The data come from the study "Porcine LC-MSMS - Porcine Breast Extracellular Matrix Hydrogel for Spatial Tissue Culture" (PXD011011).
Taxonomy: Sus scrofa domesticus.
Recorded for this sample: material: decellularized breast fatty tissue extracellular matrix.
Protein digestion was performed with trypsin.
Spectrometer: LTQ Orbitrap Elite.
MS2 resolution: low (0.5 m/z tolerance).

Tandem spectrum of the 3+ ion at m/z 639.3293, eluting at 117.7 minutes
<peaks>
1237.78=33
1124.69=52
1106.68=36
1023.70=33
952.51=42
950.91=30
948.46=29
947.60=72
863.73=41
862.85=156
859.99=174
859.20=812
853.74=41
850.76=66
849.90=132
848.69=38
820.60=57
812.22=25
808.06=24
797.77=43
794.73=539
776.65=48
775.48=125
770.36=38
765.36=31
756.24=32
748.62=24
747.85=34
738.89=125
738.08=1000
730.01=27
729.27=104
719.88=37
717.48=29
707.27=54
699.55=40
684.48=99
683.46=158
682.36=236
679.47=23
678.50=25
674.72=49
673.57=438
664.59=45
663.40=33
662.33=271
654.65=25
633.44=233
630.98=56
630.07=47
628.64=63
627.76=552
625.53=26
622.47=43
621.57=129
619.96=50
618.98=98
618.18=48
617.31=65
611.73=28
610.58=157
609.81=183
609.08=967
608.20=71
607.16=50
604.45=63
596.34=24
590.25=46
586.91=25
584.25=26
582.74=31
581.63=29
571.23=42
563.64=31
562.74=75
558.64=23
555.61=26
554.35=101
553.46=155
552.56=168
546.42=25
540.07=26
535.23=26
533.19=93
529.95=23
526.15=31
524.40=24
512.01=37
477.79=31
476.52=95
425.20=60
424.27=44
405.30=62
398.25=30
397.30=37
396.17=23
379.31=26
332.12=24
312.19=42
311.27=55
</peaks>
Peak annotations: 405.30: y3+, 476.52: b8-H2O++, 533.19: y4+, 552.56: y9++, 609.08: y10++, 618.98: b11-H2O++, 627.76: b11++, 633.44: prec-H2O+++, 662.33: y5+, 663.40: y5+ iso1, 673.57: y11++, 682.36: b6-H2O+, 729.27: y12-H2O++ or y12-NH3++, 738.08: y12++, 775.48: y6+, 776.65: y6+ iso1, 794.73: y13++, 849.90: y14-H2O++, 859.20: y14++, 862.85: b15-H2O++ or b15-NH3++, 947.60: y8+, 948.46: y8+ iso1
Proposed sequence: QAEIEELRATLEQTER - confident, 99%
Modified residues: none
Theoretical neutral mass: 1914.9647 Da
Precursor mass error: +0.7 ppm
Matched intensity: 62%
Bonds covered: 11 of 15
Peptide ends: one end was not made by the enzyme